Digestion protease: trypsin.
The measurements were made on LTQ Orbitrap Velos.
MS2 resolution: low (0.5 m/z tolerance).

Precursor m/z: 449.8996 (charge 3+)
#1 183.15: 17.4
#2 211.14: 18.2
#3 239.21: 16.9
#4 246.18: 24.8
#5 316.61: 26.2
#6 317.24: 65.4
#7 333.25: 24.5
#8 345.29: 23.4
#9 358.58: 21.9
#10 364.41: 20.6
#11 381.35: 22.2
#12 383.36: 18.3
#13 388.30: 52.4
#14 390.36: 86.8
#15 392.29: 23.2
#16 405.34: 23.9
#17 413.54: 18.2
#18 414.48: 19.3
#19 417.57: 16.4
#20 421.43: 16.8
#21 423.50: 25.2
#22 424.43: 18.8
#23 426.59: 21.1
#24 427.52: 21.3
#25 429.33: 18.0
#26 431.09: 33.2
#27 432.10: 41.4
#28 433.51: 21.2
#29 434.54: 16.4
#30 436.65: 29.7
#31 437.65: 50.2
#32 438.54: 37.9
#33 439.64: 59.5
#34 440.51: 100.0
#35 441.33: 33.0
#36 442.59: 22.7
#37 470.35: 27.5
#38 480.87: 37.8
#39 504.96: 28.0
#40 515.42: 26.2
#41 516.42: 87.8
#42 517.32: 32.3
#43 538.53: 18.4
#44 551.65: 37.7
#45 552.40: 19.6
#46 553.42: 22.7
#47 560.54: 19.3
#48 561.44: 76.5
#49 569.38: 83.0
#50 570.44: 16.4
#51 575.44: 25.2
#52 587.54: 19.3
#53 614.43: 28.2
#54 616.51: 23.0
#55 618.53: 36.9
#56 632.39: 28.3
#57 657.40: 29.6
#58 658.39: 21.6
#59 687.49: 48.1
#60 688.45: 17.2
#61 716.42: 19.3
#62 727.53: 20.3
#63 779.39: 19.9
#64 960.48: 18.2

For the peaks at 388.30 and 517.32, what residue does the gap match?
Observed 129.02, residue mass 129.04, matched to glutamate (E).

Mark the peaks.
516.42 b10^2, 390.36 y7^2, 569.38 b6, 317.24 y3, 439.64 y8^2, 388.30 y4, 480.87 b9^2, 551.65 b11^2, 517.32 y5, 632.39 y6, 470.35 b5, 316.61 y6^2, 575.44 y11^2, 246.18 y2, 779.39 y7, 716.42 b7, 587.54 b12^2, 960.48 b9, 570.44 b6+i

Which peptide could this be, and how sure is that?
VVGDVVFDEAAAR
Confidence: 0.95

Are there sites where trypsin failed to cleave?
Zero.

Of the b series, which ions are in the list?
b5, b6, b7, b9, b10, b11 and b12.

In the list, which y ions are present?
y2, y3, y4, y5, y6, y7, y8 and y11.

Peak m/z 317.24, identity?
m/z 317.24, ion y3, the last 3 residues (AAR), charge 1+.